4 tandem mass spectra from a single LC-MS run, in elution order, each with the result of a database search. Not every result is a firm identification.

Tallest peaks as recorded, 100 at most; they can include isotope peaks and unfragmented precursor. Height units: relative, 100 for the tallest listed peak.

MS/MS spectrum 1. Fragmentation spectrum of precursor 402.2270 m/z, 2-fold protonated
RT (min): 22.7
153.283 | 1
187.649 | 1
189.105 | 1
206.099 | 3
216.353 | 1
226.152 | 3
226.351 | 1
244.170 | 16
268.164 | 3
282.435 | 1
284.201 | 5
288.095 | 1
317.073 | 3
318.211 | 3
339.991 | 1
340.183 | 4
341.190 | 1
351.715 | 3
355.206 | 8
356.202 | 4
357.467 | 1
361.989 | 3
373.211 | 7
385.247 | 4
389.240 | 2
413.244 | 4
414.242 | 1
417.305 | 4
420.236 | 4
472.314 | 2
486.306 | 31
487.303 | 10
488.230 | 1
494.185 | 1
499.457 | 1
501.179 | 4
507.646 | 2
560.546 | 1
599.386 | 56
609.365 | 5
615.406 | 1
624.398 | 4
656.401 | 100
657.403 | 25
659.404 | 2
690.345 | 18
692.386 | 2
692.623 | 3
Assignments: nothing assigned
Candidate sequences: unassigned

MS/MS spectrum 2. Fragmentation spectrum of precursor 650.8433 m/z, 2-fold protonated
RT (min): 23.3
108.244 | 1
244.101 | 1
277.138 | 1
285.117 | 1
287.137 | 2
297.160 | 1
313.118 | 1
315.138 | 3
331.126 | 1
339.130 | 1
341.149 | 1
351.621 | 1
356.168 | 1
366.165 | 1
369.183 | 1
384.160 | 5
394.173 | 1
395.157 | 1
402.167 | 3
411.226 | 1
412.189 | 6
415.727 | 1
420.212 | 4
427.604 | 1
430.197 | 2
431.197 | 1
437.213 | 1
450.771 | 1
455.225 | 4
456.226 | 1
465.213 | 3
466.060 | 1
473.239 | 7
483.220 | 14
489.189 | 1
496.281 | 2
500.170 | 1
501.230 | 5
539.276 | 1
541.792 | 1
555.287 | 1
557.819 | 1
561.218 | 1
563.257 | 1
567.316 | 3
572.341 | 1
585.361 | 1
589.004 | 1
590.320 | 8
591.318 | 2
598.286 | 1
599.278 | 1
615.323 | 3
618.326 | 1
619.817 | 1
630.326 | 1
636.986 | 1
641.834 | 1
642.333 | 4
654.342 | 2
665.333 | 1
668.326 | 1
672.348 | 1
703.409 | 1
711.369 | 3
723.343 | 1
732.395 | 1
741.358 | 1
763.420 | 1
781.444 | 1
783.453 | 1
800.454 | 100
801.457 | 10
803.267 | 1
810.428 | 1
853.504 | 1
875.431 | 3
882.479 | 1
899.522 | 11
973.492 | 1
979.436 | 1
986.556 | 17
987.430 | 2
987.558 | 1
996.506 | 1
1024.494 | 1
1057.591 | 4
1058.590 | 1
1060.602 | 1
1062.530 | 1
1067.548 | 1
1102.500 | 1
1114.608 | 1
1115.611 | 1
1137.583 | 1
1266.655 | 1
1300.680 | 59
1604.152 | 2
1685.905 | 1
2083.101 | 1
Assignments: 369.183: b4-NH3+, 420.212: y4+, 473.239: y5-H2O+, 483.220: b5-H2O+, 501.230: b5+, 567.316: internal PIVAAD, 590.320: y6+, 591.318: y6+ 13C, 598.286: b6+, 641.834: precursor-H2O++, 642.333: precursor-NH3++, 703.409: y7+, 711.369: b7+, 800.454: y8+, 801.457: y8+ 13C, 810.428: b8+, 1067.548: b11+, 1300.680: precursor+
Candidate sequences: {"LNGTDPIVAADSK": 0.90}
Precursor mass error: +3.8 ppm | Explained intensity: 65%

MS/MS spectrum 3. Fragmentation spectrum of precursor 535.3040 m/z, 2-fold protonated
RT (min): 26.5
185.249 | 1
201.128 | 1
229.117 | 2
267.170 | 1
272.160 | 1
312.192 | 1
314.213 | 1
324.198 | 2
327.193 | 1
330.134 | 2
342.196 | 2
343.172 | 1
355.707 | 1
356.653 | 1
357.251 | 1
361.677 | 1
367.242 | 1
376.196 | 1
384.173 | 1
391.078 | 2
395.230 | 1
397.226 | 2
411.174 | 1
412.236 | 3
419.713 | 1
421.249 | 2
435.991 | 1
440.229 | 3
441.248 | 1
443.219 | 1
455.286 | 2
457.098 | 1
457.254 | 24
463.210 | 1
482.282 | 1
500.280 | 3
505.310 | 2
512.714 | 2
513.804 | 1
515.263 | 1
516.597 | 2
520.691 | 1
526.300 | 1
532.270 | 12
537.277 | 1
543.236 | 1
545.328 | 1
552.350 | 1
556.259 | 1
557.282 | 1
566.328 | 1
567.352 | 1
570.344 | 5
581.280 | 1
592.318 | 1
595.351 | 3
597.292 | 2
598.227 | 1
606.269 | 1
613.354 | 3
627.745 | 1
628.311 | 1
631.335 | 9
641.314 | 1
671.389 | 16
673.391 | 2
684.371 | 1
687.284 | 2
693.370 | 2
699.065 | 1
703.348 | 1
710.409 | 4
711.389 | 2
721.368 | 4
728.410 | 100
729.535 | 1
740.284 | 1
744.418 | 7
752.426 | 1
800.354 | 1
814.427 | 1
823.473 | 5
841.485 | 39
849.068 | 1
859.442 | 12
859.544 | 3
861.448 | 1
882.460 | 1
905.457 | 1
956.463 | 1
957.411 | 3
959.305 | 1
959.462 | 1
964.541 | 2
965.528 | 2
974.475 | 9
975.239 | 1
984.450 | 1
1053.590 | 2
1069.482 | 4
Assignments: nothing assigned
Candidate sequences: unassigned

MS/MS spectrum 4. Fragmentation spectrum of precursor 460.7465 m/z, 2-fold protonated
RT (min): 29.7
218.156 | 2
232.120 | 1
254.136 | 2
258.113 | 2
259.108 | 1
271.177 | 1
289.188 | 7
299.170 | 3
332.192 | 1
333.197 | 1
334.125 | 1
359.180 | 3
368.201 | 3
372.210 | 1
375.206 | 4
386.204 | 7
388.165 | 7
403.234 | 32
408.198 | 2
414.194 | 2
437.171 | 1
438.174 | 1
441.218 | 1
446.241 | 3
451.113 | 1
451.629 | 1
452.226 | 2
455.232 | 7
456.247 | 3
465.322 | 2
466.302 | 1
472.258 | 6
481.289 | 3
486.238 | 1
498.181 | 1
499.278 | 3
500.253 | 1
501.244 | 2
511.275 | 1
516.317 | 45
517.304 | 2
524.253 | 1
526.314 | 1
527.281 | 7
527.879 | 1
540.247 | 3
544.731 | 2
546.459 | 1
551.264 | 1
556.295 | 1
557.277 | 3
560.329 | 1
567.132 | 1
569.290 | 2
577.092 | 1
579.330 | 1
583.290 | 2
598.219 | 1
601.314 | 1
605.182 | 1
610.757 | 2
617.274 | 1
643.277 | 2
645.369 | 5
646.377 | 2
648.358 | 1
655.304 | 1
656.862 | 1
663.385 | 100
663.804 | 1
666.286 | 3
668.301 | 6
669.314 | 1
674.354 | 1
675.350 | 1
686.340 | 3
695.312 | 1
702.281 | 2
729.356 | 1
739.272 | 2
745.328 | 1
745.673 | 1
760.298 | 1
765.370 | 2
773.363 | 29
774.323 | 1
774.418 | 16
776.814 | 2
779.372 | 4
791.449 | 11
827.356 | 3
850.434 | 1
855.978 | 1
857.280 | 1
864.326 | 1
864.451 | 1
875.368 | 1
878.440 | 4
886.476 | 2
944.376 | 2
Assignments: 258.113: b2+, 332.192: y5++, 386.204: y3-NH3+, 403.234: y3+, 452.226: precursor-NH3++, 500.253: b4-H2O+, 501.244: b4-NH3+, 516.317: y4+, 663.385: y5+, 774.418: y6-NH3+, 791.449: y6+
Candidate sequences: {"EQFLQQK": 0.35}

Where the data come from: Cleaved with trypsin. Acquisition instrument: timsTOF Pro.